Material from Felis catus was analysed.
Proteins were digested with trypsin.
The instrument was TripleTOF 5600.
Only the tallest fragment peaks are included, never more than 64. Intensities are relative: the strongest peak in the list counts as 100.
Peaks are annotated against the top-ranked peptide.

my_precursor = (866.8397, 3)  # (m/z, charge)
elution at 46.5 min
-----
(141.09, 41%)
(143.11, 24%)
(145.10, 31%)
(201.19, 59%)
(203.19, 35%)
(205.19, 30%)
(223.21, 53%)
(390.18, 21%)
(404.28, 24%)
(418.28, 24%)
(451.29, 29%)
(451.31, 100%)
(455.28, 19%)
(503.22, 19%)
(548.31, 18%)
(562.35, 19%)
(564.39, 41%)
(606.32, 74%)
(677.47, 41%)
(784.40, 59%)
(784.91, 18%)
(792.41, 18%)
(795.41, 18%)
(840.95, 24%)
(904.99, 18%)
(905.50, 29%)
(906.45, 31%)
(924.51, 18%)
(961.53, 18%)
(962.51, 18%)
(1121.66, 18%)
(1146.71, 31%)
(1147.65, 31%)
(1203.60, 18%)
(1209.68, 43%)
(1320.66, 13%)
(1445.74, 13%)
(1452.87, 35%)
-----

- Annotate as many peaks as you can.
  451.31 y1, 548.31 b4²⁺, 564.39 y2, 606.32 b2, 677.47 y3, 784.40 b8²⁺, 840.95 b9²⁺, 904.99 b10²⁺, 961.53 b11²⁺, 1146.71 y7

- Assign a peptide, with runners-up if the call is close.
  [iTRAQ8plex]-WDGK[iTRAQ8plex]DLEDLQILIK[iTRAQ8plex], probability 0.99